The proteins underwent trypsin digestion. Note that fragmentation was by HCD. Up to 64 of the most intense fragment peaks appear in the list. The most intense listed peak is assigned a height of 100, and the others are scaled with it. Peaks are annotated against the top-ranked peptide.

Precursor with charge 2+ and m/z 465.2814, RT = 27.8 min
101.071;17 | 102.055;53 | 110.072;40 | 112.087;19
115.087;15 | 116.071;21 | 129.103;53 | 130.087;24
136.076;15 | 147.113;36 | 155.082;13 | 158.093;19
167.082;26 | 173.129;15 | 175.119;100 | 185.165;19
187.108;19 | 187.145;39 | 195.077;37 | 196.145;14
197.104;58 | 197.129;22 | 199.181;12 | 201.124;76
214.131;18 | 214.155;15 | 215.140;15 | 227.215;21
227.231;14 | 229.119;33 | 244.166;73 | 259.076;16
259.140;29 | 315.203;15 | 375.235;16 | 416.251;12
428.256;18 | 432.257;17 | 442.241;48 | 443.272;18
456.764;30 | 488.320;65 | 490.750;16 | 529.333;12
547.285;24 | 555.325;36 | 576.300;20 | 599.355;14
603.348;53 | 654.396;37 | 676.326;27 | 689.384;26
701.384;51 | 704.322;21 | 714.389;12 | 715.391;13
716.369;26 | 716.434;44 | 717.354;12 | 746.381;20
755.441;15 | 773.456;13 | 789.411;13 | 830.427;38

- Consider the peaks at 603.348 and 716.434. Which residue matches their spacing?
  They sit 113.086 apart, and that matches leucine or isoleucine (L/I) (residue mass 113.084).

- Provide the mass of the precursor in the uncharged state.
  Neutral mass: 928.548 Da; formula: (m/z − 1.00728) × 2.

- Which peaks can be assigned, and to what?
  175.119: y1
488.320: y4
197.104: b2-NH3
603.348: y5
442.241: b4
716.434: y6
654.396: b6
555.325: b5
456.764: prec-NH3^2+
259.140: y2-NH3
112.087: immonium R-NH3
158.093: y1-NH3
214.131: b2
428.256: y7-NH3^2+
375.235: y3
755.441: b7

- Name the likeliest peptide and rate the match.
  - GRIDIVTR - 99%
Probably mixed in: VEGDITAPK/2 at m/z 465.25, with y1 147.113, b2 229.119, y2 244.166, y3 315.203, y4 416.251, y5 529.333, y7 701.384, y8 830.427